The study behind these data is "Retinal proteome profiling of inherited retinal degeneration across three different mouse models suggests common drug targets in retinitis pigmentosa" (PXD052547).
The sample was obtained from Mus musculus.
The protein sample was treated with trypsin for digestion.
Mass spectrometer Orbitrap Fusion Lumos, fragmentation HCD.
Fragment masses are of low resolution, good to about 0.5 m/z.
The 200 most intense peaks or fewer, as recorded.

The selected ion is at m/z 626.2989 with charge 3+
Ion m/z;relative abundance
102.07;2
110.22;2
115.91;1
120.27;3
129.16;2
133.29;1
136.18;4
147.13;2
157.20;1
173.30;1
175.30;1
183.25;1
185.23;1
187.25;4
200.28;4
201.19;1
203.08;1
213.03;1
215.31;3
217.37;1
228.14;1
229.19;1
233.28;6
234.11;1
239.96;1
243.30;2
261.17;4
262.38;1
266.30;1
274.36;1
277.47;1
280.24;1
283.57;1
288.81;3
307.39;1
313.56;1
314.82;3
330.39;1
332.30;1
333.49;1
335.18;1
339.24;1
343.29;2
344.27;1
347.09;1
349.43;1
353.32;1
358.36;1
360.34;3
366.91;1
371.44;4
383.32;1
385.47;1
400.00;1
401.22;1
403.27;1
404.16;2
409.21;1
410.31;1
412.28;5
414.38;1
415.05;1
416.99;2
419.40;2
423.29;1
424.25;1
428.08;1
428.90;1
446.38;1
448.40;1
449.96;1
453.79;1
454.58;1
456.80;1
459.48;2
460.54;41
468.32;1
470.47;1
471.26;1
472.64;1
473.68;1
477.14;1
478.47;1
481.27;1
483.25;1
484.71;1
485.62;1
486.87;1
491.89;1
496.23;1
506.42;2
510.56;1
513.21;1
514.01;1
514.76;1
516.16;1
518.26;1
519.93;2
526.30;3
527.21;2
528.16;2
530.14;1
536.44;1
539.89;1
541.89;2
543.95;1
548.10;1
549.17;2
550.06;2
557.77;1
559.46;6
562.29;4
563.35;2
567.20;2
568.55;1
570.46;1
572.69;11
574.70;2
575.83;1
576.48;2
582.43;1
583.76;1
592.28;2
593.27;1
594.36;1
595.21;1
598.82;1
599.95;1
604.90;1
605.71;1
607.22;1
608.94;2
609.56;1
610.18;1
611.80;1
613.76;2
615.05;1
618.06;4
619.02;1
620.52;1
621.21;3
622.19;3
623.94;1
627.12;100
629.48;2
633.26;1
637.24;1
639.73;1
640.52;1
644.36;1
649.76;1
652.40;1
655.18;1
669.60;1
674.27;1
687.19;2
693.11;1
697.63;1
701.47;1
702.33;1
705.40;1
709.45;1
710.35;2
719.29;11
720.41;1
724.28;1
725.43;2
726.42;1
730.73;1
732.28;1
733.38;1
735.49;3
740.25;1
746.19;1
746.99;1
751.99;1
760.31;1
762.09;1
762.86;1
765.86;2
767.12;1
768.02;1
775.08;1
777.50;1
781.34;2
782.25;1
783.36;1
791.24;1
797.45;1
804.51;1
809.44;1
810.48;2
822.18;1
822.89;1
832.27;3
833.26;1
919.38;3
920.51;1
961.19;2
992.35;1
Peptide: AEGGAVSAGESKM(ox)EPRER - 50%
Observed mass: 1875.875 Da
Marked peaks: 175.30: y1 +R | 460.54: y3 +RE | 618.06: y10^2+ | 572.69: b7